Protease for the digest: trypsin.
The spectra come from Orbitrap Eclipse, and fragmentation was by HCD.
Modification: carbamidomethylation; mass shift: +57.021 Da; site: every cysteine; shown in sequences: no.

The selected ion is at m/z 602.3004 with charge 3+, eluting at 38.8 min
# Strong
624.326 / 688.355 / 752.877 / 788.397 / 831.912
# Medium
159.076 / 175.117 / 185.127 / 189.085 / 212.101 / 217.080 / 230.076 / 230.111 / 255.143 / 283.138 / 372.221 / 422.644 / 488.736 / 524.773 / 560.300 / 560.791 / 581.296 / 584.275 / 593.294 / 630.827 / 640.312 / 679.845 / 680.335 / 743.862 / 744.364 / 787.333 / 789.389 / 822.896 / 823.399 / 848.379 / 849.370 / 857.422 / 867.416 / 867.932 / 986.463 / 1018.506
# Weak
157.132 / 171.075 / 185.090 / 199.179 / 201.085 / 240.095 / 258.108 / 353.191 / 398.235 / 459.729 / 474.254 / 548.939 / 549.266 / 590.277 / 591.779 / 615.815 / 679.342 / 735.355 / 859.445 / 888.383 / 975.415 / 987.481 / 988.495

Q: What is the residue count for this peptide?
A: A total of 16 residues.

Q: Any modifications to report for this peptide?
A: No.

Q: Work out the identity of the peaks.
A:
* 159.08 = internal-AS
* 175.12 = y1+
* 201.09 = internal-AE
* 212.10 = b3-H2O+
* 230.11 = b3+
* 240.10 = internal-EQ-H2O
* 258.11 = internal-EQ
* 283.14 = b4-H2O+
* 353.19 = y5++
* 474.25 = y7++
* 524.77 = y8++
* 549.27 = y4+
* 560.30 = y9++
* 615.82 = y10-NH3++
* 624.33 = y10++
* 679.34 = y11-H2O++
* 679.85 = y11-NH3++
* 688.36 = y11++
* 743.86 = y12-H2O++
* 744.36 = y12-NH3++
* 752.88 = y12++
* 788.40 = y13++
* 822.90 = y14-H2O++
* 823.40 = y14-NH3++
* 831.91 = y14++
* 867.42 = y15++

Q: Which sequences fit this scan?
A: {"AASAEQQATIERNPYR": "99%"}

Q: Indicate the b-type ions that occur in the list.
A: b3.